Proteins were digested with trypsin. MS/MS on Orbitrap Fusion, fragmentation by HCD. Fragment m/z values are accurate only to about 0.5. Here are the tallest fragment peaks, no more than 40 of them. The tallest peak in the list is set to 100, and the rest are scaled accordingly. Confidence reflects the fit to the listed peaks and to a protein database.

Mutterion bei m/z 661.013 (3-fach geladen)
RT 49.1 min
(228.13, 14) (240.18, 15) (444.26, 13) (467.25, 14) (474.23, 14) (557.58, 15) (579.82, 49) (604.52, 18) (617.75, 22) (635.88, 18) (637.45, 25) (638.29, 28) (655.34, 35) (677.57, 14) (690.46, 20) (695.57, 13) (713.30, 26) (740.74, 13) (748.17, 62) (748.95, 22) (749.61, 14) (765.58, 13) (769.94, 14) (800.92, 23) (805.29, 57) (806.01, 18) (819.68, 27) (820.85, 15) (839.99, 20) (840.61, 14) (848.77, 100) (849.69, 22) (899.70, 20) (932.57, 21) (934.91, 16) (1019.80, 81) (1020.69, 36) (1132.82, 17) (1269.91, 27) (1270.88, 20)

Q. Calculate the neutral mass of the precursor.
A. Taking the proton mass 1.00728 off the m/z and then multiplying by 3 gives 1980.017 Da.

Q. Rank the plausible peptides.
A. LATPTEVHLSLESEEAVR (0.99)

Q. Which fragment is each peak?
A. y4 (474.23); parent-H2O+++ (655.34); y6 (690.46); y13-H2O++ (740.74); y13++ (749.61); y7 (819.68); y7 isotope (820.85); y15++ (848.77); y8 (932.57); y17++ (934.91); y9 (1019.80); y9 isotope (1020.69); y10 (1132.82); y11 (1269.91); y11 isotope (1270.88)

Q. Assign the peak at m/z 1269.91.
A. At m/z 1269.91 the ion is y11, which denotes the last 11 residues (HLSLESEEAVR), charge 1+.

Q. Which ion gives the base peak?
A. Ion y15++ is the peak at m/z 848.77: the last 15 residues (PTEVHLSLESEEAVR), charge 2+.